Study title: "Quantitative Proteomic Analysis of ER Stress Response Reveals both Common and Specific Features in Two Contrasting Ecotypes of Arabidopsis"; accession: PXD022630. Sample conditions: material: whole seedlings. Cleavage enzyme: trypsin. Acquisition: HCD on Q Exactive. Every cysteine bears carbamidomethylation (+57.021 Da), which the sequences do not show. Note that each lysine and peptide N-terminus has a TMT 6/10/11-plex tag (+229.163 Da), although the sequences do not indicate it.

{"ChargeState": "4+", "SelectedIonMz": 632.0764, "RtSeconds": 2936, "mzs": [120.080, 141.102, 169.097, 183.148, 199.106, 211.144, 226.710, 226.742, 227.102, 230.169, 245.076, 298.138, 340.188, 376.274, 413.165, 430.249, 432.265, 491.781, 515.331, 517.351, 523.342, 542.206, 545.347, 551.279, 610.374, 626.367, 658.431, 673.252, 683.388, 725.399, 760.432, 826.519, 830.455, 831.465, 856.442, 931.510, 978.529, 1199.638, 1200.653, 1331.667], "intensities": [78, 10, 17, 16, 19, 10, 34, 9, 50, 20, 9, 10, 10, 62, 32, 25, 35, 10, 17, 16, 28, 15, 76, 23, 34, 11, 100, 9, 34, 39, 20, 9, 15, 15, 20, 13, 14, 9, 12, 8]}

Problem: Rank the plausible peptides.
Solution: TTILPAEDEMPEIMDSFK
Estimated confidence: 99%

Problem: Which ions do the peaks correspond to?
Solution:
m/z 120.080: Imm-F
m/z 141.102: PA-CO internal
m/z 169.097: PA internal
m/z 183.148: LP-CO internal
m/z 199.106: PE-CO internal
m/z 211.144: LP internal
m/z 227.102: PE internal
m/z 230.169: tag ion
m/z 245.076: ED internal
m/z 298.138: PAE internal
m/z 340.188: PEI internal
m/z 376.274: y1+
m/z 413.165: PAED internal
m/z 432.265: b2+
m/z 517.351: a3+
m/z 523.342: y2+
m/z 542.206: PAEDE internal
m/z 545.347: b3+
m/z 610.374: y3+
m/z 658.431: b4+
m/z 673.252: PAEDEM internal
m/z 725.399: y4+
m/z 826.519: b6+
m/z 856.442: y5+
m/z 1199.638: b9+
m/z 1200.653: b9+ isotope